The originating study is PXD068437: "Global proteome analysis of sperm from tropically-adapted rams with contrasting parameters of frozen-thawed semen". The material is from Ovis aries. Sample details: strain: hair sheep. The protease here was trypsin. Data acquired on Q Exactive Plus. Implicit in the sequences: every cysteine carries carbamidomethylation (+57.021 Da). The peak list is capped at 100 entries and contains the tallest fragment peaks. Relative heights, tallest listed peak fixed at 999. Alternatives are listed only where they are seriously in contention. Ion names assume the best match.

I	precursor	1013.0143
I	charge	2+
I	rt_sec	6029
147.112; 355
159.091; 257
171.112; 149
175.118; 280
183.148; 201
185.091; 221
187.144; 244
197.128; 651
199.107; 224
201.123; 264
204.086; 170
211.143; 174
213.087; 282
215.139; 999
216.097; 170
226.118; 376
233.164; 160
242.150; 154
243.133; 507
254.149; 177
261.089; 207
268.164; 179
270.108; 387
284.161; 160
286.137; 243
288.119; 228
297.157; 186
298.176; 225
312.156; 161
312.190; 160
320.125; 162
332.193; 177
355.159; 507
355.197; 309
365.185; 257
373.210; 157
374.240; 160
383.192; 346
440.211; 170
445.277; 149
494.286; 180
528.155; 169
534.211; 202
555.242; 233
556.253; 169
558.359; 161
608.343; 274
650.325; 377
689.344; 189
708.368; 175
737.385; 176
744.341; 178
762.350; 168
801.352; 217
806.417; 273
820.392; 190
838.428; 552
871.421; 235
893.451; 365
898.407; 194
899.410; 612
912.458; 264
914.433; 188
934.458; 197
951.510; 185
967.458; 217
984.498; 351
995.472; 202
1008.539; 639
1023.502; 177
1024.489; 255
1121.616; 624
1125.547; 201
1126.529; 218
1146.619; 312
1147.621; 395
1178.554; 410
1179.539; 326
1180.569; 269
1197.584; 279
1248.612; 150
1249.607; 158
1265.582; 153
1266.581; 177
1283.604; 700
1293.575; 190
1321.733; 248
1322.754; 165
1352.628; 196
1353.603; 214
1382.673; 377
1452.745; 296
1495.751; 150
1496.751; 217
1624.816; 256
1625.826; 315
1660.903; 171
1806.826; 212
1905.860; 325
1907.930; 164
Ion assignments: {"147.112": "y(1)", "374.240": "y(3)", "608.343": "y(5)", "737.385": "y(6)", "838.428": "y(7)", "951.510": "y(8)", "1008.539": "y(9)", "1121.616": "y(10)", "1321.733": "y(12)", "1624.816": "y(15)", "288.119": "b(3)", "270.108": "b(3)-H2O", "383.192": "b(4)-H2O", "440.211": "b(5)-H2O", "555.242": "b(6)-H2O", "1625.826": "y(15) isotope"}
Assignment: EGTIGDMSILGITESFQVK
Confidence: 99%
Modified residues: none | Elemental formula: C88H145N21O31S | Theoretical neutral mass: 2024.0136 Da | Share of listed intensity explained: 20% | Backbone bonds with an ion: 11 of 18 | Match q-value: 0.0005